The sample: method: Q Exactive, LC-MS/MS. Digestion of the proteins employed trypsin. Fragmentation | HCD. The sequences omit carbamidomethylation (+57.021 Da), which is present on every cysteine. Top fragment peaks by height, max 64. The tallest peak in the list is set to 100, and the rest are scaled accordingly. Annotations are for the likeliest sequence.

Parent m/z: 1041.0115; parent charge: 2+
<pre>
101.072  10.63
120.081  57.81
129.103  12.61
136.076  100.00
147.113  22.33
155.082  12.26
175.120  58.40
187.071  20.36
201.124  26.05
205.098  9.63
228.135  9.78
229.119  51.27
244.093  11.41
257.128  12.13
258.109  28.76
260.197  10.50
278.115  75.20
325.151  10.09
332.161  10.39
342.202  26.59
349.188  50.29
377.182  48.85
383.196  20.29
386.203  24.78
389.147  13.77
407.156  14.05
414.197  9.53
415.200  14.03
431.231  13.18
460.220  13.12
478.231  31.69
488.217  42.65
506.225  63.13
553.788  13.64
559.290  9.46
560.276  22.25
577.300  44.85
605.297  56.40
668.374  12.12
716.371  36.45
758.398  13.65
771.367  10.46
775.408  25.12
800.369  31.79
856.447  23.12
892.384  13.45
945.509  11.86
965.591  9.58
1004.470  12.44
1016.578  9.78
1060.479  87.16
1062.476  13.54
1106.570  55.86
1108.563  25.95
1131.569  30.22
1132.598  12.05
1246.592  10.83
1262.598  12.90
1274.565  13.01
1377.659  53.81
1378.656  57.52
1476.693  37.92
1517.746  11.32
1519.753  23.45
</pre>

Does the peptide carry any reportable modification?
Yes, the following: deamidation on N8.

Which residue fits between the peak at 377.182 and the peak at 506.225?
Between the peaks lies a gap of 129.043, matching glutamate (E), for which the residue mass is 129.043.

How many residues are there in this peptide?
Residues: 19.

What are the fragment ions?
{"147.113": "y1+ +K", "260.197": "y2+ +L", "775.408": "y6+", "945.509": "y8+ +AV", "1131.569": "y10+ +DA", "1262.598": "y11+ +M", "1377.659": "y12+ +N[+0.9840]", "1476.693": "y13+ +V", "278.115": "b3+ +GGY", "377.182": "b4+ +V", "506.225": "b5+ +E", "605.297": "b6+ +V", "129.103": "y1-H2O+", "758.398": "y6-NH3+", "488.217": "b5-H2O+", "349.188": "a4+", "478.231": "a5+", "577.300": "a6+", "258.109": "internal-DAA", "389.147": "internal-MDAA", "101.072": "Imm-Q", "136.076": "Imm-Y", "1378.656": "y12+ isotope"}

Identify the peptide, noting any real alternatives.
GGYVEVVN[+0.9840]MDAAVQQQMLK
Estimated confidence: 0.99
Other contenders: none close